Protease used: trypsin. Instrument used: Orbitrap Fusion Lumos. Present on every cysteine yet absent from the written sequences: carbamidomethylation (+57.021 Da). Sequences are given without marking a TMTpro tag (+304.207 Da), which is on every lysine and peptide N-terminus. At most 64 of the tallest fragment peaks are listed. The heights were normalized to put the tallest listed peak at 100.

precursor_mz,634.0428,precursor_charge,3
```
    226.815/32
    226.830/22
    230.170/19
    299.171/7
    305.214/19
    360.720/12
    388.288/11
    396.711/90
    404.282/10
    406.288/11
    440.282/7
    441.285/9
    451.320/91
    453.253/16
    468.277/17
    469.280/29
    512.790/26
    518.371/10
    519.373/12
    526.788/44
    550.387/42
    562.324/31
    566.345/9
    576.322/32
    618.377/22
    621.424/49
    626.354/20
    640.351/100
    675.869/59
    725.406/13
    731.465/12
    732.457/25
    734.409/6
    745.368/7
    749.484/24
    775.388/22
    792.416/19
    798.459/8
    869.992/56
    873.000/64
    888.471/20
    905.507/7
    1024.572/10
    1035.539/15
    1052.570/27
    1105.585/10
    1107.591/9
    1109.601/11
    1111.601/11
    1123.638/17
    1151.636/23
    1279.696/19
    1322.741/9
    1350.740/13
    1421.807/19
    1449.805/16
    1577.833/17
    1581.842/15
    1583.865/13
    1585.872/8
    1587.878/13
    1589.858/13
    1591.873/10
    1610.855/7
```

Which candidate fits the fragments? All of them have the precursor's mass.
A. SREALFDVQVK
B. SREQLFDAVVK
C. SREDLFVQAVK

C. Series b and y, matched ions: 6 for A, 6 for B and 18 for C.

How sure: almost certain
Peaks accounted for: 451.320 y1; 550.387 y2; 621.424 y3; 749.484 y4; 792.416 b4; 396.711 b4^2+; 905.507 b5; 453.253 b5^2+; 1052.570 b6; 526.788 b6^2+; 1151.636 b7; 576.322 b7^2+; 1279.696 b8; 640.351 b8^2+; 1350.740 b9; 675.869 b9^2+; 1449.805 b10; 725.406 b10^2+; 732.457 y4-NH3; 775.388 b4-NH3; 888.471 b5-NH3; 1035.539 b6-NH3; 1024.572 a6; 1123.638 a7; 1322.741 a9; 1421.807 a10; 299.171 int(VQA); 305.214 cleaved tag